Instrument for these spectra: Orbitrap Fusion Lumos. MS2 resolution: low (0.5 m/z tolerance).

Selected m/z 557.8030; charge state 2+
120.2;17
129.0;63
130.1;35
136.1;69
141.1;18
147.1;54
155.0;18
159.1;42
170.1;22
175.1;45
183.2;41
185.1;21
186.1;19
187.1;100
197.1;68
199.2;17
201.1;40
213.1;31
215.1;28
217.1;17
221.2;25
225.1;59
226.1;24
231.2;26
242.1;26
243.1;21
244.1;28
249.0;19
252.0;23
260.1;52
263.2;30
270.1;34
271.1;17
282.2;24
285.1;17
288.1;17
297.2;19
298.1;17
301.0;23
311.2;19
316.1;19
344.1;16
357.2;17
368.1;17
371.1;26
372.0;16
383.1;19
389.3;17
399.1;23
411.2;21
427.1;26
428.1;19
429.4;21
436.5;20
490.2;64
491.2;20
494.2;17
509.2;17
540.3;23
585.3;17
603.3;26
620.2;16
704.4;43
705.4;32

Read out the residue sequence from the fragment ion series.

Precursor at m/z 557.8030 and 2+, hence neutral mass 1113.591 Da.

y ladder (C-terminus first), start = water + proton (19.018):
y1 147.1: +128.1 = K/Q
y2 260.1: +113.0 = L/I
y3 389.3: +129.2 = E
y4 490.2: +100.9 = T
y5 603.3: +113.1 = L/I
y6 704.4: +101.1 = T
Whole peptide (MH+) minus the last y ion: 410.2 = a stretch that the mass alone does not identify

Take a proton (1.007) as the start and read the b series from the N-terminus:
b2 225.1: +224.1 = possibly H + S
b3 282.2: +57.1 = G
b4 411.2: +129.0 = E

Reading, N- to C-terminus: <gap 224.1>GETLTEL(K/Q) (unresolved stretches are given as masses). L = Leu or Ile.

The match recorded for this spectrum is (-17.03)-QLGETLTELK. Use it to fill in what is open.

Gap 224.1 -> (-17.03)-QL (224.116)
The peptide's calculated mass is 1113.592 Da.

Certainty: near certain
Marked peaks: 129.0 = y1-H2O, 147.1 = y1, 197.1 = a2, 225.1 = b2, 260.1 = y2, 282.2 = b3, 383.1 = a4, 389.3 = y3, 411.2 = b4, 490.2 = y4, 491.2 = y4 isotope, 494.2 = b5-H2O, 603.3 = y5, 704.4 = y6